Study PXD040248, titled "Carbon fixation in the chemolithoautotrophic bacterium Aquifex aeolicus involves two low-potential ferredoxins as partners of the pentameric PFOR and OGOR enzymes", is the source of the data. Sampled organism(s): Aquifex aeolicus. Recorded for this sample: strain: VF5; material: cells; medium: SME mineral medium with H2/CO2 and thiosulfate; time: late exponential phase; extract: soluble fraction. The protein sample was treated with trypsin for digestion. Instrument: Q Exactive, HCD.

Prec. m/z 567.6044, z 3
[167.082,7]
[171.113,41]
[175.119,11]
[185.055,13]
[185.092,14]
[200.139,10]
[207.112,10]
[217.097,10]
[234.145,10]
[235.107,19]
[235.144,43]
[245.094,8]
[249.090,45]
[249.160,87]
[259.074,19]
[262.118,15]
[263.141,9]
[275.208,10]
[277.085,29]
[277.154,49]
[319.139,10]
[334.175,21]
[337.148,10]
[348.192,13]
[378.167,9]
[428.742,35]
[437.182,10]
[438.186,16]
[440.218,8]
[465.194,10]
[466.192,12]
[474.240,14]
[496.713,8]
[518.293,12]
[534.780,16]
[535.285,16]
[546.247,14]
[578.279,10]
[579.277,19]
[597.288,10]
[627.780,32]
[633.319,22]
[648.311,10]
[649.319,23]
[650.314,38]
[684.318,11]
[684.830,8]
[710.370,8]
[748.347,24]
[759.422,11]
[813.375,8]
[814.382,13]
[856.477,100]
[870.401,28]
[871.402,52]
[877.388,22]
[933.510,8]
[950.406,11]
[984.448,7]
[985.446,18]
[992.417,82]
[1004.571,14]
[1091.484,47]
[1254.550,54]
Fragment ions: 275.208 is y2, 518.293 is y4, 633.319 is y5, 748.347 is y6, 877.388 is y7, 992.417 is y8, 496.713 is y8^2+, 1091.484 is y9, 546.247 is y9^2+, 1254.550 is y10, 627.780 is y10^2+, 684.318 is y11^2+, 171.113 is b2, 334.175 is b3, 348.192 is int(AYI), 378.167 is int(YVD), 440.218 is int(YIY)
Interpretation: VAYIYVDEN[Deamidated]DNEKK (0.99)
Modified residues: deamidation on N9; Formula: C75H113N17O28; Calculated monoisotopic mass: 1699.7941 Da; Mass error: -1.6 ppm; Explained intensity: 31%; Cleavages seen: 10 of 13; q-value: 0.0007; Observed mass: 1699.791 Da; Order not shown by the fragments: V1-A2, N11-E12